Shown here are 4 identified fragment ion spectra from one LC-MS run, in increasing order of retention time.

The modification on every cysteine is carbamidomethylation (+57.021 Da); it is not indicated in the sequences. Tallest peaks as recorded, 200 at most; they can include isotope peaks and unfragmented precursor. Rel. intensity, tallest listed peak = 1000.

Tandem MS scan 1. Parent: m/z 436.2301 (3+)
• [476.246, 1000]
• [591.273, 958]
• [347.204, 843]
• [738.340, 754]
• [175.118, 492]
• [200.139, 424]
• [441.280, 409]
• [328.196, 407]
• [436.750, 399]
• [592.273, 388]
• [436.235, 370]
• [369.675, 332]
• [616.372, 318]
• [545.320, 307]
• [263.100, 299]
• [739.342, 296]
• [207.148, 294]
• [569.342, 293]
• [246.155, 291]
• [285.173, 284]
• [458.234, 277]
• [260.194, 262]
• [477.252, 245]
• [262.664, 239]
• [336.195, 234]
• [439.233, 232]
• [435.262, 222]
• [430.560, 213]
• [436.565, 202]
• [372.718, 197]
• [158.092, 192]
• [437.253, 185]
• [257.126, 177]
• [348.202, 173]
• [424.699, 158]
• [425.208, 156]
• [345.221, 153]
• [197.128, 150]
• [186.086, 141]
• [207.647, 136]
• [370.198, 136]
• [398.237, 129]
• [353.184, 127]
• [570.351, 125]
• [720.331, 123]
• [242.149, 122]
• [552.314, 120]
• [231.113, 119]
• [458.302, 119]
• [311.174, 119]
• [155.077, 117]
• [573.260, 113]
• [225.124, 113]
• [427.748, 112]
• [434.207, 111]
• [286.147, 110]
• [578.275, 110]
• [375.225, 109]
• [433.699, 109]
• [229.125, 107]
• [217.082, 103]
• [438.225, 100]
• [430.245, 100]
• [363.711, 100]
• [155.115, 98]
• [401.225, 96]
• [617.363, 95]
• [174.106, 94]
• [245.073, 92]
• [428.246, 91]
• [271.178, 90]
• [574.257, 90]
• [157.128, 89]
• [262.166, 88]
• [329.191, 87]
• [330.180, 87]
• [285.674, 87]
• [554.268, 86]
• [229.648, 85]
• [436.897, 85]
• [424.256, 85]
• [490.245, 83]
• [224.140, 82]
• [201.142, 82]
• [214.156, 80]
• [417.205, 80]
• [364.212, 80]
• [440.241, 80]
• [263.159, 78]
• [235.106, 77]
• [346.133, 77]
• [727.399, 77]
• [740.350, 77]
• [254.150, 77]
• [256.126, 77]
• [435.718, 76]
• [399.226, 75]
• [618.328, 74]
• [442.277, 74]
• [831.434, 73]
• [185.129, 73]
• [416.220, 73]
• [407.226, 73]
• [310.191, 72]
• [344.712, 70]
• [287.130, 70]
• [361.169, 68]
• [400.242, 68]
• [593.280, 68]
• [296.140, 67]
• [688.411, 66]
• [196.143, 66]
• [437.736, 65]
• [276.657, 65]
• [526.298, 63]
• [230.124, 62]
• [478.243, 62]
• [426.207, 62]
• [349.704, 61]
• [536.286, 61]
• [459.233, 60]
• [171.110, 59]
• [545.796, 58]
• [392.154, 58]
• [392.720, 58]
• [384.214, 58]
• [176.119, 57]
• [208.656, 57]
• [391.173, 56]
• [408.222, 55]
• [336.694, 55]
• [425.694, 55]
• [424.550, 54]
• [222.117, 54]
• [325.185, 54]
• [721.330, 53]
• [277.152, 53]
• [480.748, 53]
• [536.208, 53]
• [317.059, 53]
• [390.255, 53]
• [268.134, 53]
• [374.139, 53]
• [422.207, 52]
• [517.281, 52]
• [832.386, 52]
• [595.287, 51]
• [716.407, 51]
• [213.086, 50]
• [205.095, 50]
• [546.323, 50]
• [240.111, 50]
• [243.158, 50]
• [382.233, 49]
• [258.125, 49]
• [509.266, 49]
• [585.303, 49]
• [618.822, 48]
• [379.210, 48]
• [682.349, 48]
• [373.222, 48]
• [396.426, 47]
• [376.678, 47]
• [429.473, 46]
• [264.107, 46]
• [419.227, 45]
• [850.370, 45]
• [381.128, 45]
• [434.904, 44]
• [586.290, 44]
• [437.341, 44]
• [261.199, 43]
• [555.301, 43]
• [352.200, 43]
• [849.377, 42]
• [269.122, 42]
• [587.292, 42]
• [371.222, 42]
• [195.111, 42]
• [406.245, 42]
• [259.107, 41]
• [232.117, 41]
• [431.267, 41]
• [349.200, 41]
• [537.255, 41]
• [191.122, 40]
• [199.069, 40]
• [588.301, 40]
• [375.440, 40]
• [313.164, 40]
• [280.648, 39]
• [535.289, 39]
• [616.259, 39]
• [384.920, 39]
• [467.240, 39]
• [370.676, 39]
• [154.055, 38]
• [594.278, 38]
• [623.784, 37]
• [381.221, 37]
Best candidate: AKQIQFDETAR
Estimated confidence: 99%
Alternative assignments: none
Assignments: y4 = 476.246, y5 = 591.273, y3 = 347.204, y6 = 738.340, y1 = 175.118, b2 = 200.139, b4 = 441.280, b3 = 328.196, y5 iso1 = 592.273, y6^2+ = 369.675, internal FD = 263.100, y6 iso1 = 739.342, b5 = 569.342, y2 = 246.155, b5^2+ = 285.173, y4-18 = 458.234, y4 iso1 = 477.252, parent-17^3+ = 430.560, y1-17 = 158.092, y7-18^2+ = 424.699, y6-18 = 720.331, internal QI = 242.149, b5-17 = 552.314, b3-17 = 311.174, y5-18 = 573.260, y7^2+ = 433.699, y2-17 = 229.125, y3^2+ = 174.106, y3-18 = 329.191, y3-17 = 330.180, b5^2+ iso1 = 285.674, y9^2+ = 554.268, b4-17 = 424.256, y8^2+ = 490.245, b2 iso1 = 201.142, internal QI-28 = 214.156, internal FD-28 = 235.106, y6 iso2 = 740.350, y10^2+ = 618.328, b7 = 831.434, b7^2+ = 416.220, b3-18 = 310.191, y5-18^2+ = 287.130, y5 iso2 = 593.280, y5^2+ = 296.140, a6 = 688.411, b5-17^2+ = 276.657, b6-18^2+ = 349.704, y6-18 iso1 = 721.330, b8^2+ = 480.748, b6 = 716.407, y7-17 = 849.377, y5 iso3 = 594.278

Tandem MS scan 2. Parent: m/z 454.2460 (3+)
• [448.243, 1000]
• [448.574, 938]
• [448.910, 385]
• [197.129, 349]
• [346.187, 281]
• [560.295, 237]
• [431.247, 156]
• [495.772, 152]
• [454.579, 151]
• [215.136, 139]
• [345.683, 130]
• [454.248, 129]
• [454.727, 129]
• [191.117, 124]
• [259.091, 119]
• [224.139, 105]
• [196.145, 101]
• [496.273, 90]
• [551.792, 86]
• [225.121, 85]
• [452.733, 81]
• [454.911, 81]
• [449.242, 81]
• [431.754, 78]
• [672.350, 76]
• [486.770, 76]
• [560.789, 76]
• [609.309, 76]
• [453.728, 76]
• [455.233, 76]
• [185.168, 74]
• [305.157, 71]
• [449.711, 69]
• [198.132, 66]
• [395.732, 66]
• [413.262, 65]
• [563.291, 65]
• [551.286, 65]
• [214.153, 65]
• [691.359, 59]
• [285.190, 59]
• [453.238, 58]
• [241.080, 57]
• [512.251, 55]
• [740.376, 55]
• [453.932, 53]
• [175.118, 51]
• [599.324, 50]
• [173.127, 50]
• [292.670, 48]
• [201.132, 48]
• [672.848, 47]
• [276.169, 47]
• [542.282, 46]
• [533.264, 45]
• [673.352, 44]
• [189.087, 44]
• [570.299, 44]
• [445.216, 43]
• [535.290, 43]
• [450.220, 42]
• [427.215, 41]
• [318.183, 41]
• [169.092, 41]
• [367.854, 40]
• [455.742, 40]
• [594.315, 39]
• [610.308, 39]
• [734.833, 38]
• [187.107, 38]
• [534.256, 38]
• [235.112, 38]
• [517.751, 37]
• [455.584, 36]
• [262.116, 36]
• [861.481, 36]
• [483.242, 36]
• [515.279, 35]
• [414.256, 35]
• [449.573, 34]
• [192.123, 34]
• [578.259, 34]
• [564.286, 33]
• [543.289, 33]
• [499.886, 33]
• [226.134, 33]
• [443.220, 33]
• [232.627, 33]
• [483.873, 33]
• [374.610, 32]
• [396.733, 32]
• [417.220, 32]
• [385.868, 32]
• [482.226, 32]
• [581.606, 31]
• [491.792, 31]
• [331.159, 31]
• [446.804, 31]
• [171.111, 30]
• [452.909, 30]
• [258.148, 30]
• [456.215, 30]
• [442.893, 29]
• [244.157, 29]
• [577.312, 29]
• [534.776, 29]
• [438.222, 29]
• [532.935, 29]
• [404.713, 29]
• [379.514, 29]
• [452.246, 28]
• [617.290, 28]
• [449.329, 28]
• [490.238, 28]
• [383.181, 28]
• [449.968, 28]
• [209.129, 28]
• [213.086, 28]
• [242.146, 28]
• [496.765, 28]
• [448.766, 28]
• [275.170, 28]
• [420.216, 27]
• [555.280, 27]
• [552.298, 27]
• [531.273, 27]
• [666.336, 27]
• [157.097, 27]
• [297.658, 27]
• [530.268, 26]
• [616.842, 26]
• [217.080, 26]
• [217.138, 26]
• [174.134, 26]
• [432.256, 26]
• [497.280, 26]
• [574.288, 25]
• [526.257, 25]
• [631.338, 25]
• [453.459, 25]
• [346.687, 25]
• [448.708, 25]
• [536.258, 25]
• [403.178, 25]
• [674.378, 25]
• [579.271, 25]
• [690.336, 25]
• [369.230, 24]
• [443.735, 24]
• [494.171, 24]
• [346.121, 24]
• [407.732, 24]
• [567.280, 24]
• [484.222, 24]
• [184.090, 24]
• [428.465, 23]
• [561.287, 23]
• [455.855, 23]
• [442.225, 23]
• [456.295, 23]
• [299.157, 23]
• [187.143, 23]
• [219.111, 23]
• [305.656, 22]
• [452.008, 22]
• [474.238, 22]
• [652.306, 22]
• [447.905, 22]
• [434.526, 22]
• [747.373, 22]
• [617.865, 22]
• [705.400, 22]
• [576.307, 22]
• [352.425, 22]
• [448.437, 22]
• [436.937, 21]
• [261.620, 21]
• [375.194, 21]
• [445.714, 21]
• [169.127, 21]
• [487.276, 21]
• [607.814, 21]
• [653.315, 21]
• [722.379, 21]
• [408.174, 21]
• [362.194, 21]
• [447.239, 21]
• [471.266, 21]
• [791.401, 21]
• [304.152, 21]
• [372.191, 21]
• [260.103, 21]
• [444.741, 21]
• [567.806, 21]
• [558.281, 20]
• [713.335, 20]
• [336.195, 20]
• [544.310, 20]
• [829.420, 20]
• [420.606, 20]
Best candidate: QLEEAVRPYGAK
Estimated confidence: 95%
Alternative assignments: none
Assignments: parent-18^3+ = 448.243, parent-18^3+ iso1 = 448.574, parent-18^3+ iso2 = 448.910, y10^2+ = 560.295, y8^2+ = 431.247, y9^2+ = 495.772, b2-18 = 224.139, y9^2+ iso1 = 496.273, y10-18^2+ iso1 = 551.792, b2-17 = 225.121, parent-18^3+ iso3 = 449.242, y9-18^2+ = 486.770, y7^2+ = 395.732, b10-18^2+ = 563.291, y10-18^2+ = 551.286, a2 = 214.153, y5 = 535.290, y8 = 861.481, internal RPY = 417.220, b4-18 = 482.226, y3-17 = 258.148, b9-18^2+ = 534.776, b7-18^2+ = 404.713, b2 = 242.146, y3 = 275.170, y10-18^2+ iso2 = 552.298, y11^2+ = 616.842, y9-18^2+ iso1 = 487.276, b11^2+ = 607.814

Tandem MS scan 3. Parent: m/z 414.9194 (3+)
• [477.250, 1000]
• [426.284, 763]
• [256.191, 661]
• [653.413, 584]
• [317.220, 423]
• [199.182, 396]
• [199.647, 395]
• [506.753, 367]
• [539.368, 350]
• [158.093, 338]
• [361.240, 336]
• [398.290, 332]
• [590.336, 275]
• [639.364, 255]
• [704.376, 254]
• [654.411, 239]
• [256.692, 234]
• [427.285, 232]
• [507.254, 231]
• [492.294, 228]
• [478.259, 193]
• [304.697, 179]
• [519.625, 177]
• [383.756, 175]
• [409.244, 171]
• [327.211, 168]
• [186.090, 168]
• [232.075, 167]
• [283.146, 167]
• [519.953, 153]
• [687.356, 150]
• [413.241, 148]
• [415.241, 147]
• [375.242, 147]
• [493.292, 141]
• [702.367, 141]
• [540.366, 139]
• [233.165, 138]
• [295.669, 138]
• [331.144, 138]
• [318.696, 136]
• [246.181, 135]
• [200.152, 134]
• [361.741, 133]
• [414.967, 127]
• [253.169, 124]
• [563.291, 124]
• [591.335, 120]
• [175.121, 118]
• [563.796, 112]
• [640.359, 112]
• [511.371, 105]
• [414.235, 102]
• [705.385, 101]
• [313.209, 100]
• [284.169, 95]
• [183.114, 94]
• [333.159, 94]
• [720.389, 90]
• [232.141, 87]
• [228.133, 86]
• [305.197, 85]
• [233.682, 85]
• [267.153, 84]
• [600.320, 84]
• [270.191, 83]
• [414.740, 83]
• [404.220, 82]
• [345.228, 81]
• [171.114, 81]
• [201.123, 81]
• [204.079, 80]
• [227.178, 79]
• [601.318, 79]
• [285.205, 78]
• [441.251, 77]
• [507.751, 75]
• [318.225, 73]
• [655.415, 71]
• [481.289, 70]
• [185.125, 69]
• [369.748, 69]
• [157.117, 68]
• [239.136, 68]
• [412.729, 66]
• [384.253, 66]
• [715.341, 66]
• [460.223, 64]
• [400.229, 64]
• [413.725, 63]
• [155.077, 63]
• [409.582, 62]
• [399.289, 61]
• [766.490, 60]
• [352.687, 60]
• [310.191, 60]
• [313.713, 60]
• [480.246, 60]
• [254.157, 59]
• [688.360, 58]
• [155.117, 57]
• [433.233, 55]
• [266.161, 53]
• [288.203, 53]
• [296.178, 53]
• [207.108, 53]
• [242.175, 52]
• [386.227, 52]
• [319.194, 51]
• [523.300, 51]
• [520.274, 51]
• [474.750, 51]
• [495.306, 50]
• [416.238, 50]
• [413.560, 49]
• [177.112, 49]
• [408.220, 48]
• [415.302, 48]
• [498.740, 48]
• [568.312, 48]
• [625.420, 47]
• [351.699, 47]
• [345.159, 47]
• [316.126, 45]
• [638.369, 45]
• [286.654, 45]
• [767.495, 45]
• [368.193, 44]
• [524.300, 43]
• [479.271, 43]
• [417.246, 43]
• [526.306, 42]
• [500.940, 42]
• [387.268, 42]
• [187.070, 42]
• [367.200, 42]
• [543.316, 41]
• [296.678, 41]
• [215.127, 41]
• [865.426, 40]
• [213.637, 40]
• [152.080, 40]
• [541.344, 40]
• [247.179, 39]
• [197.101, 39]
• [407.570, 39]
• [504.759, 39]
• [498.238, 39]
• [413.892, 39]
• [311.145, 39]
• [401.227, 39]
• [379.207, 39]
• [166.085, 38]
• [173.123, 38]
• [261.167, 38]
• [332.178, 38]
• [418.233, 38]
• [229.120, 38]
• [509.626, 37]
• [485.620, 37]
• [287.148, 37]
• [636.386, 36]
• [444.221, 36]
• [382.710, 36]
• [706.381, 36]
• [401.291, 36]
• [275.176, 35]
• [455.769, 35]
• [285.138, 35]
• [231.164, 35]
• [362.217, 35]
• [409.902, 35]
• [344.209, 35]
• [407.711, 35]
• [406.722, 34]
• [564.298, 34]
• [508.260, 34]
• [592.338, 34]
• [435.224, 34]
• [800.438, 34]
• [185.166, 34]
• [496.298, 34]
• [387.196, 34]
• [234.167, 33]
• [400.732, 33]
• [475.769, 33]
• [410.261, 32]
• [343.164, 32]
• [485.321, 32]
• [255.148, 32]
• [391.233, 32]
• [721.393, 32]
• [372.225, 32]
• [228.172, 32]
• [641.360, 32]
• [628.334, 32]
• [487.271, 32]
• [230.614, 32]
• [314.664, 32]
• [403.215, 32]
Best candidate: LRGVLNICAVK
Estimated confidence: 99%
Alternative assignments: none
Assignments: y4 = 477.250, b4 = 426.284, b6 = 653.413, y3 = 317.220, b5 = 539.368, a4 = 398.290, y5 = 590.336, y6 = 704.376, b6 iso1 = 654.411, b4 iso1 = 427.285, b7^2+ = 383.756, parent-17^3+ = 409.244, b3 = 327.211, y6-17 = 687.356, b7-17^2+ = 375.242, y5^2+ = 295.669, internal CAV = 331.144, b6-17^2+ = 318.696, y2 = 246.181, b2-17 = 253.169, y5 iso1 = 591.335, a5 = 511.371, y6 iso1 = 705.385, b2 = 270.191, y3 iso1 = 318.225, b6 iso2 = 655.415, y4-17 = 460.223, parent-17^3+ iso1 = 409.582, b7 = 766.490, y6^2+ = 352.687, b3-17 = 310.191, y6-17 iso1 = 688.360, b6-17^2+ iso1 = 319.194, internal ICA = 345.159, b7 iso1 = 767.495, b6-17 = 636.386, y5 iso2 = 592.338, y7-17 = 800.438, y2-18 = 228.172, y9^2+ = 487.271, y4-17^2+ = 230.614

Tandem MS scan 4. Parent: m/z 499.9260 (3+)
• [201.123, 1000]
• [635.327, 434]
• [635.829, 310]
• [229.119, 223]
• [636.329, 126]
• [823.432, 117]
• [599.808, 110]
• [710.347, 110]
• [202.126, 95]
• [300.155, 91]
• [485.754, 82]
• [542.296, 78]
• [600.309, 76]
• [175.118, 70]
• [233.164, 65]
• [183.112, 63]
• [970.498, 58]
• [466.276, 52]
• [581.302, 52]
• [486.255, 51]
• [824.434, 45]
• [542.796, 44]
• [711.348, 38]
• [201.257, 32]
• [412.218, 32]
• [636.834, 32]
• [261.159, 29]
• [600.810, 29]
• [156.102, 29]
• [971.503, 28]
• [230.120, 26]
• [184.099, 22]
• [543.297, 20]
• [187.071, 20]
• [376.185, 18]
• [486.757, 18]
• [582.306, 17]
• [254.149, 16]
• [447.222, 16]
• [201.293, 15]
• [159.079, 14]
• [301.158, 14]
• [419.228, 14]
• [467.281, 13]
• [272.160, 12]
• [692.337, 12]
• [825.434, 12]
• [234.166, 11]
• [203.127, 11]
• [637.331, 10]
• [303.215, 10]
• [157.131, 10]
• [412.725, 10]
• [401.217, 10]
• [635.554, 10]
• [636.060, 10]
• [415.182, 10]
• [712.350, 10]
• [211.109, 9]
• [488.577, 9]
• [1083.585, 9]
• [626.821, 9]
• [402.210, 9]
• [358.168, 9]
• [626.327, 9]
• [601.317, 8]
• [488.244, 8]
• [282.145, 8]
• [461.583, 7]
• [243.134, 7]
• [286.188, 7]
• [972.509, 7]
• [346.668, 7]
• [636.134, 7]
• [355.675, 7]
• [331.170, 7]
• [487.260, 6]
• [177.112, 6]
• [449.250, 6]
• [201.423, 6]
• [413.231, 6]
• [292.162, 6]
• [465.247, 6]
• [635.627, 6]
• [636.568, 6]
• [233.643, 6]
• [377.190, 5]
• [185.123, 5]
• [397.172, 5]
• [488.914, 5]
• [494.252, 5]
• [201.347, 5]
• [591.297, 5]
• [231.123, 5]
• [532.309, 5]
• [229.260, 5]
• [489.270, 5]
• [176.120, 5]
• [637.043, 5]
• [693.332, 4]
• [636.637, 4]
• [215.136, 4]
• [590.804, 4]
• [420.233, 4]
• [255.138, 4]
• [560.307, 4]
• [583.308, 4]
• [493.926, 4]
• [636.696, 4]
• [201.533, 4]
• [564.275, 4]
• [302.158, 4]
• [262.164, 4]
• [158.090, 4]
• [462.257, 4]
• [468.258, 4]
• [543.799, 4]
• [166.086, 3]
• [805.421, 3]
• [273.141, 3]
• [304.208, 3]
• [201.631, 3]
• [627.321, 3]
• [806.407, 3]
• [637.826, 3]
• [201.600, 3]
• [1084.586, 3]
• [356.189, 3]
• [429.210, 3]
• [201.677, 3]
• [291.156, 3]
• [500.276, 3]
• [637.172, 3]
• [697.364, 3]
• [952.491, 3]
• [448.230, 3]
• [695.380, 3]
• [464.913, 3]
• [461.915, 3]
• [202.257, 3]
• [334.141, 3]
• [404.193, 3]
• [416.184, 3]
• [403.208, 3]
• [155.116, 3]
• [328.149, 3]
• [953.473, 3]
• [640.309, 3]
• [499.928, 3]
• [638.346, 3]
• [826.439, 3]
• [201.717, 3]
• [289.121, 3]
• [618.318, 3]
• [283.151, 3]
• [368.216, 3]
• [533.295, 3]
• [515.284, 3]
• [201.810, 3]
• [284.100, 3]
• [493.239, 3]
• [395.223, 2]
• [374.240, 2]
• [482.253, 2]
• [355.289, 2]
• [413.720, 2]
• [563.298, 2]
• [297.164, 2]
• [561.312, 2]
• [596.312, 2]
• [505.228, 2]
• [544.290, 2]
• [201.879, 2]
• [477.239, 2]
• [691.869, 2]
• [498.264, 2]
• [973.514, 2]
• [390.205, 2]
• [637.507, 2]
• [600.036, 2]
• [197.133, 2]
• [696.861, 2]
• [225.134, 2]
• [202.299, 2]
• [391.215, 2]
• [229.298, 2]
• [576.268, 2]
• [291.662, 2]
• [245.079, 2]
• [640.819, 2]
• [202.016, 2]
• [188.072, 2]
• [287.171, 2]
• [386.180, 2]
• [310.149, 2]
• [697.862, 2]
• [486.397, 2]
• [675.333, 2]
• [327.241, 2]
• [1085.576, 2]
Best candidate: DLADLFLEDYKR
Estimated confidence: 99%
Alternative assignments: none
Assignments: a2 = 201.123, y10^2+ = 635.327, y10^2+ iso1 = 635.829, b2 = 229.119, y10^2+ iso2 = 636.329, y6 = 823.432, y9^2+ = 599.808, y5 = 710.347, b3 = 300.155, y7^2+ = 485.754, y8^2+ = 542.296, y9^2+ iso1 = 600.309, y1 = 175.118, internal LF-28 = 233.164, y7 = 970.498, y3 = 466.276, y4 = 581.302, y7^2+ iso1 = 486.255, y6 iso1 = 824.434, y8^2+ iso1 = 542.796, y5 iso1 = 711.348, y6^2+ = 412.218, internal LF = 261.159, y9^2+ iso2 = 600.810, y7 iso1 = 971.503, b2 iso1 = 230.120, y8^2+ iso2 = 543.297, internal AD = 187.071, internal DLF = 376.185, y7^2+ iso2 = 486.757, y4 iso1 = 582.306, internal ADLF = 447.222, b3 iso1 = 301.158, y3 iso1 = 467.281, a3 = 272.160, y5-18 = 692.337, y6 iso2 = 825.434, internal LF-28 iso1 = 234.166, y2 = 303.215, b4 = 415.182, y5 iso2 = 712.350, b2-18 = 211.109, y8 = 1083.585, y10-17^2+ = 626.821, y10-18^2+ = 626.327, y9^2+ iso3 = 601.317, b3-18 = 282.145, y11^3+ = 461.583, internal LE = 243.134, y2-17 = 286.188, y7 iso2 = 972.509, y5-18^2+ = 346.668, y5^2+ = 355.675, y7^2+ iso3 = 487.260, y3-17 = 449.250, y3^2+ = 233.643, internal DLF iso1 = 377.190, b4-18 = 397.172, parent-17^3+ = 494.252, y9-17^2+ = 591.297, b2 iso2 = 231.123, internal DLFL = 489.270, y1 iso1 = 176.120, y9-18^2+ = 590.804, y4 iso2 = 583.308, parent-18^3+ = 493.926, y4-17 = 564.275, b3 iso2 = 302.158, internal LF iso1 = 262.164, y1-17 = 158.090, y8^2+ iso3 = 543.799, y6-18 = 805.421, y10-17^2+ iso1 = 627.321, y6-17 = 806.407, y8 iso1 = 1084.586, y4^2+ = 291.156, y7-18 = 952.491, y11^3+ iso1 = 461.915, b4 iso1 = 416.184, y7-17 = 953.473, parent^3+ = 499.928, y6 iso3 = 826.439, y8-18^2+ = 533.295, y4-18 = 563.298, internal FLED = 505.228, y7-17^2+ = 477.239, y11^2+ = 691.869, y7 iso3 = 973.514, internal FLE = 390.205, internal ED = 245.079, b6 = 675.333

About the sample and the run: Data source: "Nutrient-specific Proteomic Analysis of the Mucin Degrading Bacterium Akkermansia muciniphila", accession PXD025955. Species: Akkermansia muciniphila ATCC BAA-835. The study builds a proteomic database of the mucin-degrading gut bacterium Akkermansia muciniphila ATCC BAA-835 grown in different nutrient conditions, from defined to complex media. Whole-cell proteomes were compared across growth media to describe energy metabolism, fermentation and mucin-degrading enzymes. Whole-cell proteins separated by SDS-PAGE, in-gel reduced, alkylated and trypsin digested; nano-LC-MS/MS on nanoACQUITY UPLC with LTQ Orbitrap XL or Eksigent nanoLC-2D with LTQ XL. Sample conditions: strain: ATCC BAA-835; material: whole cells. The peptides result from digestion with trypsin.